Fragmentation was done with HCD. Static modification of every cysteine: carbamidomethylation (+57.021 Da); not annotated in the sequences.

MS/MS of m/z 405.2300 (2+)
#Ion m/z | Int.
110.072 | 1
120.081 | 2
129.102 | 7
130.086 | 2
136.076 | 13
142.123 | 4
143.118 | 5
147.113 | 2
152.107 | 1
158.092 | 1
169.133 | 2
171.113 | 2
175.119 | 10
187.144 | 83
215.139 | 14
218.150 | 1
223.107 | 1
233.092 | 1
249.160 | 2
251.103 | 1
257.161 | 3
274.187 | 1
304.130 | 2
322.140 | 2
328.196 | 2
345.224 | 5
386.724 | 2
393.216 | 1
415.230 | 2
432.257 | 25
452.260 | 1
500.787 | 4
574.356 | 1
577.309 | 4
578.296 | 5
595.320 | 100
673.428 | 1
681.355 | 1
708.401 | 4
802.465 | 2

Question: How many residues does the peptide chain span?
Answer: A total of 7 residues.

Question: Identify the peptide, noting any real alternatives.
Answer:
#1 TLYSAVR, almost certain, 99%

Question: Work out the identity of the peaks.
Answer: 136.076 [Y immonium], 143.118 [int(AV-CO)], 158.092 [y1-NH3], 171.113 [int(AV)], 175.119 [y1], 187.144 [a2], 215.139 [b2], 223.107 [int(YS-CO)], 233.092 [int(YS-H2O)], 251.103 [int(YS)], 257.161 [y2-NH3], 274.187 [y2], 304.130 [int(YSA-H2O)], 322.140 [int(YSA)], 328.196 [y3-NH3], 345.224 [y3], 415.230 [y4-NH3], 432.257 [y4], 577.309 [y5-H2O], 578.296 [y5-NH3], 595.320 [y5], 708.401 [y6]

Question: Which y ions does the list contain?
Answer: y1, y2, y3, y4, y5 and y6.

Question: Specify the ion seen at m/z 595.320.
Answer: The ion observed at m/z 595.320 is y5. It represents the last 5 residues (YSAVR), charge 1+.

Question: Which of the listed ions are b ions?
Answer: b2.

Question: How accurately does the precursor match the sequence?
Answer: The mass error is +1.4 ppm, as the calculated m/z is 405.2294.